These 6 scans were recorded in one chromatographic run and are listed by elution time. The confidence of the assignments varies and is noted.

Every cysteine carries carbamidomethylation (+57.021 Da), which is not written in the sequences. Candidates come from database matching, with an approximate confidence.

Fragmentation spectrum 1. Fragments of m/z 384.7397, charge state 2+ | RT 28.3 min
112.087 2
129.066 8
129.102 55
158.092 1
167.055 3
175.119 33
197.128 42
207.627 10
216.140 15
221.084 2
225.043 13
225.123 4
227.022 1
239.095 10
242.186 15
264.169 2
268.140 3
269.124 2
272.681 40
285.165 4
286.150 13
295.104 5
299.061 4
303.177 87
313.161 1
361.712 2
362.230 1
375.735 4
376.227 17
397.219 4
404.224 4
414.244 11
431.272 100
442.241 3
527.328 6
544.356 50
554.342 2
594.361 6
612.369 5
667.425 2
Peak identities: y1 (175.12); y2 (303.18); y3 (431.27); y4 (544.36); y4²⁺ (272.68); b2 (225.12); b5 (594.36); y1-NH3 (158.09); y2-H2O (285.17); y2-NH3 (286.15); y3-NH3 (414.24); y4-NH3 (527.33); y4-NH3²⁺ (264.17); a2 (197.13); precursor-H2O²⁺ (375.74); precursor-NH3²⁺ (376.23); internal-LK (242.19); immonium R-NH3 (112.09)
Peptide call: [-17.0265]-QILKQR
Conf.: 0.65
Competing matches: [-17.0265]-QLIKQR, probability 0.25
Mass alone cannot separate the I and L versions.

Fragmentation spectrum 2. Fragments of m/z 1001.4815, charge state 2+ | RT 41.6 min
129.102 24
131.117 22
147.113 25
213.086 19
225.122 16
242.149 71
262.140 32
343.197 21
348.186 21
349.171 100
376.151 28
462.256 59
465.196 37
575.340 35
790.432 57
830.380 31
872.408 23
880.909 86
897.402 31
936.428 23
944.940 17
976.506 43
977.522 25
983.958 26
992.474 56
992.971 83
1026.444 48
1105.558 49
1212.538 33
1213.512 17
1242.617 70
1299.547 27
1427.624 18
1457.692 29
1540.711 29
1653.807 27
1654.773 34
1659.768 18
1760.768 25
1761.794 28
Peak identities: y1 (147.11); y2 (262.14); y3 (349.17); y4 (462.26); y5 (575.34); y7 (790.43); y8 (976.51); y9 (1105.56); y10 (1242.62); y12 (1457.69); y14 (1659.77); y14²⁺ (830.38); y15²⁺ (880.91); y16²⁺ (944.94); b2 (242.15); b3 (343.20); b8 (897.40); b9 (1026.44); b10 (1212.54); b11 (1299.55); b12 (1427.62); b13 (1540.71); b14 (1653.81); y1-H2O (129.10); y15-NH3²⁺ (872.41); y16-NH3²⁺ (936.43); b2-NH3 (225.12); precursor-H2O²⁺ (992.47); precursor-NH3²⁺ (992.97)
Peptide call: LQTSDSQHEWSQLLSN[+0.9840]K
Conf.: 0.99
Competing matches: none in contention
Modifications: deamidation on N16
Calculated mass: 2000.9439 Da

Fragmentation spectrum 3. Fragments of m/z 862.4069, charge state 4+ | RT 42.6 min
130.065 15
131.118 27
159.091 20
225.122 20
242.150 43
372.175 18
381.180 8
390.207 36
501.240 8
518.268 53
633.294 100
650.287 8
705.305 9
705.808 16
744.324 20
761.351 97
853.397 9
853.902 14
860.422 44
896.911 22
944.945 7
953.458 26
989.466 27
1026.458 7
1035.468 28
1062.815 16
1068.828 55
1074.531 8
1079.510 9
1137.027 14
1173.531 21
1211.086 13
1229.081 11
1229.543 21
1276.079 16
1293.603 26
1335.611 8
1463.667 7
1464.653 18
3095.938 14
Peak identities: y4 (390.21); y5 (518.27); y6 (633.29); y7 (761.35); y7²⁺ (381.18); y8 (860.42); y9 (989.47); y14 (1463.67); y16²⁺ (853.40); y17²⁺ (896.91); y18²⁺ (953.46); y29³⁺ (1068.83); b2 (242.15); b9 (1026.46); b11²⁺ (650.29); b22²⁺ (1229.08); b23²⁺ (1293.60); b26²⁺ (1464.65); y5-NH3 (501.24); y7-NH3 (744.32); y7-H2O²⁺ (372.18); y18-NH3²⁺ (944.95); b2-NH3 (225.12); b12-H2O²⁺ (705.31); b12-NH3²⁺ (705.81); immonium W (159.09); y16²⁺ iso1 (853.90)
Peptide call: LQTSDSQHEWSQLLSNKSSGGWEVQDQGTGR with an M+1 precursor
Conf.: 0.90
Competing matches: none in contention
Modifications: none
Calculated mass: 3444.5931 Da

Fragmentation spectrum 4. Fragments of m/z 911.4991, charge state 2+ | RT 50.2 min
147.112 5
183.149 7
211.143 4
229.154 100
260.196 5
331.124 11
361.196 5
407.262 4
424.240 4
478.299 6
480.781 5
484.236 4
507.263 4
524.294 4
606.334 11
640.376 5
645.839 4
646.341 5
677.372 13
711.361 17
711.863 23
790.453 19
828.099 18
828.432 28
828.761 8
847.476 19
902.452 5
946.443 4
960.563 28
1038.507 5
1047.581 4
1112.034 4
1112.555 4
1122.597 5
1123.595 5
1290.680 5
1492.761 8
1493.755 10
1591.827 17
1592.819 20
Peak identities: y1 (147.11); y5 (677.37); y6 (790.45); y8 (960.56); y8²⁺ (480.78); y11-H2O (1290.68); y11-H2O²⁺ (645.84); y11-NH3²⁺ (646.34); b9-NH3 (902.45)
Peptide call: MVVAIGQYGLLRCITK
Conf.: 0.90
Competing matches: none in contention
Modifications: only the fixed ones
Calculated mass: 1821.0005 Da
Probably mixed in: PLTGDSQTDSDIIAFIK, 2+, precursor 910.96. Ions: b2 (211.14); y2 (260.20); y3 (407.26); y4 (478.30); b5 (484.24); y10 (1122.60)

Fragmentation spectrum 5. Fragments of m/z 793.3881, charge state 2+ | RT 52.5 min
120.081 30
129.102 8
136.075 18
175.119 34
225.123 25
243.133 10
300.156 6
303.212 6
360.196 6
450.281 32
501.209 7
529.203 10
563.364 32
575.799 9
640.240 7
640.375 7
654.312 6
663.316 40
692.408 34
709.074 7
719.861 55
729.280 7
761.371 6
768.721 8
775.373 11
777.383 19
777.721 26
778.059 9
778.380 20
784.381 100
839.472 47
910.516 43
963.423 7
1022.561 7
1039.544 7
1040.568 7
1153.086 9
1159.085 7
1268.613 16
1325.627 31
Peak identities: y1 (175.12); y2 (303.21); y3 (450.28); y4 (563.36); y5 (692.41); y6 (839.47); y7 (910.52); y8 (1039.54); y9-H2O²⁺ (575.80); b5-H2O (529.20); b7-H2O (729.28); precursor-H2O²⁺ (784.38); internal-EI-H2O (225.12); internal-EI (243.13); immonium F (120.08)
Peptide call: SLGCQ[+0.9840]EAFEIFKR
Conf.: 0.98
Competing matches: none in contention
Modifications: deamidation on Q5
Calculated mass: 1584.7606 Da

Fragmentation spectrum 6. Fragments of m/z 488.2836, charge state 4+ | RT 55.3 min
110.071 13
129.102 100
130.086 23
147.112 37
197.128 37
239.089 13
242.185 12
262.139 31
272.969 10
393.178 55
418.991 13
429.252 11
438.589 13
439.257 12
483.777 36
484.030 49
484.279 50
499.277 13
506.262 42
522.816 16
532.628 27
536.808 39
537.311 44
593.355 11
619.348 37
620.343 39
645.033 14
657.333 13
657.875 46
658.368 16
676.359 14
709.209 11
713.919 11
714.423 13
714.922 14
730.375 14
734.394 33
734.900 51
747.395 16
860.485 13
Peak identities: y1 (147.11); y2 (262.14); y3 (393.18); y4 (506.26); y5 (619.35); y7 (860.49); y8²⁺ (499.28); y10²⁺ (620.34); y12²⁺ (734.39); y13³⁺ (532.63); y1-H2O (129.10); y1-NH3 (130.09); y6-NH3 (730.38); b9-H2O²⁺ (536.81); b10-H2O²⁺ (593.36); b11-NH3²⁺ (657.88); b12-H2O²⁺ (713.92); precursor-H2O⁴⁺ (483.78); internal-LK (242.19); immonium H (110.07); precursor-H2O⁴⁺ iso1 (484.03); precursor-H2O⁴⁺ iso2 (484.28); b9-H2O²⁺ iso1 (537.31); b12-H2O²⁺ iso1 (714.42); b12-H2O²⁺ iso2 (714.92); y12²⁺ iso1 (734.90)
Peptide call: [+42.0106]-KALKVEIEHLQLLMDK
Conf.: 0.99
Competing matches: none in contention
Modifications: acetylation on the N-terminus
Calculated mass: 1949.1020 Da

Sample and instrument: Source species: Homo sapiens. Dissociation method: HCD.